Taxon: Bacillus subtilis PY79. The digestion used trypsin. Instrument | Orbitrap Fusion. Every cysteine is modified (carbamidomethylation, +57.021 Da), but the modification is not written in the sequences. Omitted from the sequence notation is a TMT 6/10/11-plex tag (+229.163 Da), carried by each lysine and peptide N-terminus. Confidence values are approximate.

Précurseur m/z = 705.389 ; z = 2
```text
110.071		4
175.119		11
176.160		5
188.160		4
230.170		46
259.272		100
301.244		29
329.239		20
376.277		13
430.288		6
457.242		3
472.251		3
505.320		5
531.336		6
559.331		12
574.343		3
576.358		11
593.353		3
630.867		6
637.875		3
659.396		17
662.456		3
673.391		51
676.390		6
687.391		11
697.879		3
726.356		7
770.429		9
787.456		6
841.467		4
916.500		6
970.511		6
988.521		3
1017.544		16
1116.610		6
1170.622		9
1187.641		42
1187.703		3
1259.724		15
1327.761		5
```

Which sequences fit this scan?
{"VTEQM(+15.99)AEK": 0.99}

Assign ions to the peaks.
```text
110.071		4 n/a
175.119		11 n/a
176.160		5 n/a
188.160		4 n/a
230.170		46 cleaved tag
259.272		100 n/a
301.244		29 a1
329.239		20 b1
376.277		13 y1
430.288		6 b2
457.242		3 n/a
472.251		3 n/a
505.320		5 y2
531.336		6 a3
559.331		12 b3
574.343		3 n/a
576.358		11 y3
593.353		3 n/a
630.867		6 n/a
637.875		3 n/a
659.396		17 a4
662.456		3 n/a
673.391		51 p-CH4SO(2+)
676.390		6 n/a
687.391		11 b4
697.879		3 n/a
726.356		7 n/a
770.429		9 b5-CH4SO
787.456		6 y5-CH4SO
841.467		4 b6-CH4SO
916.500		6 y6-CH4SO
970.511		6 b7-CH4SO
988.521		3 n/a
1017.544		16 y7-CH4SO
1116.610		6 n/a
1170.622		9 n/a
1187.641		42 n/a
1187.703		3 n/a
1259.724		15 n/a
1327.761		5 n/a
```

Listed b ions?
b1, b2, b3 and b4.